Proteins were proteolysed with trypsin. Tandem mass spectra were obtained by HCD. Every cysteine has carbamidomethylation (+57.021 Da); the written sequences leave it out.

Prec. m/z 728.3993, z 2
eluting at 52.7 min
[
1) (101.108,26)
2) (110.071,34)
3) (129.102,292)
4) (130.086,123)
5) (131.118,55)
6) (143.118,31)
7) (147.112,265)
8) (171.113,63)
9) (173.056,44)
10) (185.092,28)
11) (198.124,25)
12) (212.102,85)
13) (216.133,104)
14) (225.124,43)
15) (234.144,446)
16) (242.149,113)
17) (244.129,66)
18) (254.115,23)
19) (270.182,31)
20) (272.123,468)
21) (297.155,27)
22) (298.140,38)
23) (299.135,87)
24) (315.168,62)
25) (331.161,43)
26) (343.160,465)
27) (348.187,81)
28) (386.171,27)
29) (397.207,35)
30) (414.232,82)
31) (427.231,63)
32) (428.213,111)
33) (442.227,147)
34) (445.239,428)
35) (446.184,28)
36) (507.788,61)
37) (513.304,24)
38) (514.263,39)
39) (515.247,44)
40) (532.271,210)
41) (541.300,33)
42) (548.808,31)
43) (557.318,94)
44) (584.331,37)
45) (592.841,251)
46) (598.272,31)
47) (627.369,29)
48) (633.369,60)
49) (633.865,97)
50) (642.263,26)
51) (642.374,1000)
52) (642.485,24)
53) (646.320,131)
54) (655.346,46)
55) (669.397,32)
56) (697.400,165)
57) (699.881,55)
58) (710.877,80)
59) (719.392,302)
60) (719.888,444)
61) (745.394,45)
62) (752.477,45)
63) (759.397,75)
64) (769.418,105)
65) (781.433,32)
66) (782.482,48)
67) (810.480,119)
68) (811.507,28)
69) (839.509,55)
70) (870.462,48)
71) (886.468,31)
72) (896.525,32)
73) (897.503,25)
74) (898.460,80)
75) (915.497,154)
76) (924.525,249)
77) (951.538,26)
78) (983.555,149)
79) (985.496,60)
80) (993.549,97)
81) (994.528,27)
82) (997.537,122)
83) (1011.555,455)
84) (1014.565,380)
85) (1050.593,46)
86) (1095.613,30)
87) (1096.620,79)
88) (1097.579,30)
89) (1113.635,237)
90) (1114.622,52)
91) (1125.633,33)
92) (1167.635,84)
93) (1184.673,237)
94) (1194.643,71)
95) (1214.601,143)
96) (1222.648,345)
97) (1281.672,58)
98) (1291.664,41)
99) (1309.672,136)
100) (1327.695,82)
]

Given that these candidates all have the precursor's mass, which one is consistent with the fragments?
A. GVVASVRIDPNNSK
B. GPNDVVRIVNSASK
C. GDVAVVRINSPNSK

Choice C (GDVAVVRINSPNSK).

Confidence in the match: firm
Marked peaks:
642.374 y12²⁺
272.123 b3
343.160 b4
1011.555 b10
234.144 y2
719.888 prec-NH3²⁺
445.239 y4
1014.565 y9
1222.648 b12
719.392 prec-H2O²⁺
129.102 y1-H2O
147.112 y1
592.841 y11²⁺
924.525 b9
1113.635 y10
1184.673 y11
532.271 y5
697.400 b7
915.497 y8
983.555 a10
442.227 b5
1309.672 b13
646.320 y6
130.086 y1-NH3
997.537 y9-NH3
810.480 b8
428.213 y4-NH3
216.133 y2-H2O
633.865 y12-NH3²⁺
993.549 b10-H2O
557.318 y10²⁺
299.135 internal NSP
212.102 internal PN
1167.635 y11-NH3
414.232 a5
348.187 y3
759.397 y7
244.129 a3
427.231 y4-H2O
171.113 internal VA
315.168 a4
507.788 y9²⁺
633.369 y12-H2O²⁺
699.881 y13²⁺
782.482 a8
655.346 b13²⁺
515.247 y5-NH3
173.056 b2
331.161 y3-NH3
1291.664 b13-H2O
514.263 y5-H2O
584.331 y11-NH3²⁺
541.300 b6
896.525 a9
143.118 internal VA-CO
548.808 y10-NH3²⁺
270.182 internal VAV
185.092 internal SP
994.528 b10-NH3
101.108 imm. K
513.304 a6
254.115 b3-H2O